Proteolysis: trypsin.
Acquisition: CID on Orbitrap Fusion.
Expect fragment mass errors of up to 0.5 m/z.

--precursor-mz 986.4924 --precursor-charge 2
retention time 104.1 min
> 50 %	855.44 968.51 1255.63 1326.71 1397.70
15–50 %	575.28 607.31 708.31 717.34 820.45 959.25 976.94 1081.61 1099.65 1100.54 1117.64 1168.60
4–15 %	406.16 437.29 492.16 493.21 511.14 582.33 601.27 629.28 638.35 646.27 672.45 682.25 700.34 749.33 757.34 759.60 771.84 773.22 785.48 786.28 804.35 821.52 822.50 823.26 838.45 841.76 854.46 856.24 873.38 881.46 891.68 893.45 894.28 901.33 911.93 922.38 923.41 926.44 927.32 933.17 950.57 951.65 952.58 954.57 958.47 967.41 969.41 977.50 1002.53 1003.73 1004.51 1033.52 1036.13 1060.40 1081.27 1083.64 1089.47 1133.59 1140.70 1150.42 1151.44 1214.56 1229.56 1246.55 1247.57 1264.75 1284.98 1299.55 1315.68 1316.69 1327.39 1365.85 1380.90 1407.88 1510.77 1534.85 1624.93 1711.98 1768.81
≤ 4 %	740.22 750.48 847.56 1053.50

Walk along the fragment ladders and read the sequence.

The precursor is at m/z 986.4924, its charge is 2+, and its neutral mass is 1970.970 Da.

The y series is read from the C-terminus and starts from water plus a proton (19.018):
y 406.16: +387.14 = unidentified residues
y 493.21: +87.05 = S
y 607.31: +114.10 = N
y 708.31: +101.00 = T
y 855.44: +147.13 = F
y 968.51: +113.07 = L/I
y 1081.61: +113.10 = L/I
y 1168.60: +86.99 = S
y 1255.63: +87.03 = S
y 1326.71: +71.08 = A
y 1397.70: +70.99 = A
y 1510.77: +113.07 = L/I
y 1624.93: +114.16 = N
y 1711.98: +87.05 = S
Step from the last y ion to MH+: 260.00 = a gap that fits E + M, or F + L/I, or L/I + M(+15.99), or P + Y (order open)

b ladder as read from the N-terminus, with a proton (1.007) as the base:
b 575.28: +574.27 = unidentified residues
b 646.27: +70.99 = A
b 717.34: +71.07 = A
b 804.35: +87.01 = S
b 1004.51: +200.16 = a gap that fits A + E, or L/I + S, or T + V (order open)
b 1117.64: +113.13 = L/I
b 1264.75: +147.11 = F
b 1365.85: +101.10 = T
b 1768.81: +402.96 = unidentified residues
What remains between the final b ion and the whole peptide (MH+, less water)? 185.16 = a gap that fits A + N, or G + K/Q (order open)

The complement of y 406.16 lies 201.99 from b 1768.81: a gap that fits A + M, or D + S, or T + T (order open)

These singly charged ions give only part of the sequence: [260.00]SNLAASSLLFTNS[201.99][185.16]. L is written for L/I.

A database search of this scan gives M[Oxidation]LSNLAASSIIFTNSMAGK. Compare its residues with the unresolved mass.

The gap of 260.00 is M[Oxidation]L, calculated 260.119.
The gap of 201.99 is MA, calculated 202.078.
The gap of 185.16 is GK, calculated 185.116.
Total: 1970.981 Da calculated, 1970.970 Da from the precursor.

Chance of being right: 99%
Explained peaks: 406.16 = y4; 493.21 = y5; 575.28 = b5; 607.31 = y6; 629.28 = b6-NH3; 646.27 = b6; 700.34 = b7-NH3; 708.31 = y7; 717.34 = b7; 804.35 = b8; 838.45 = y8-NH3; 855.44 = y8; 856.24 = y8 iso1; 873.38 = b9-H2O; 950.57 = y9-H2O; 968.51 = y9; 969.41 = y9 iso1; 977.50 = parent-H2O 2+; 1004.51 = b10; 1081.61 = y10; 1099.65 = b11-H2O; 1117.64 = b11; 1168.60 = y11; 1246.55 = b12-H2O; 1247.57 = b12-NH3; 1255.63 = y12; 1264.75 = b12; 1326.71 = y13; 1365.85 = b13; 1397.70 = y14; 1510.77 = y15; 1624.93 = y16; 1711.98 = y17; 1768.81 = b17